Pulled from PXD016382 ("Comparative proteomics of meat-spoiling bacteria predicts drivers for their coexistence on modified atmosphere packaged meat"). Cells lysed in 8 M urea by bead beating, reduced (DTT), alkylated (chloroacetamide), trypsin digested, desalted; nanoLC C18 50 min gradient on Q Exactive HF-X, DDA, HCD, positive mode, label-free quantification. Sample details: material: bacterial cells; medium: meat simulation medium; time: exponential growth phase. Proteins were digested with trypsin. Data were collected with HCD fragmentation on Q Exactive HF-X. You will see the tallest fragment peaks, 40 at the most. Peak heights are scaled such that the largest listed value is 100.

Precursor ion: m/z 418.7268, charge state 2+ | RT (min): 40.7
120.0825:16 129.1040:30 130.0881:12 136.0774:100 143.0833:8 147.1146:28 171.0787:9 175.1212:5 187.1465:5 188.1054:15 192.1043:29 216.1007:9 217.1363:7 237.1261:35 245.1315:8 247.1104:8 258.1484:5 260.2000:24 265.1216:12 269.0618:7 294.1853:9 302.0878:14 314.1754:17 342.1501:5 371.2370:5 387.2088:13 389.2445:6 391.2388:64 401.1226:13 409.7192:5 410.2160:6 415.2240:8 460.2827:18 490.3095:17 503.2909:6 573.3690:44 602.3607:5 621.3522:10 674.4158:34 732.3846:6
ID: NTMVPFK (very high, 99%)
PTMs: none; Theoretical neutral mass: 835.4262 Da; Precursor error: +15.3 ppm; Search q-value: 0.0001; Protein: Peptide chain release factor 3 (prfC, A0AB35FXF5); Species: Leuconostoc gelidum; Measured neutral mass: 835.439 Da
Assignments:
147.1146: y1
294.1853: y2
391.2388: y3
490.3095: y4
621.3522: y5
216.1007: b2
129.1040: y1-H2O
130.0881: y1-NH3
188.1054: a2
409.7192: prec-H2O 2+
410.2160: prec-NH3 2+
120.0825: Imm-F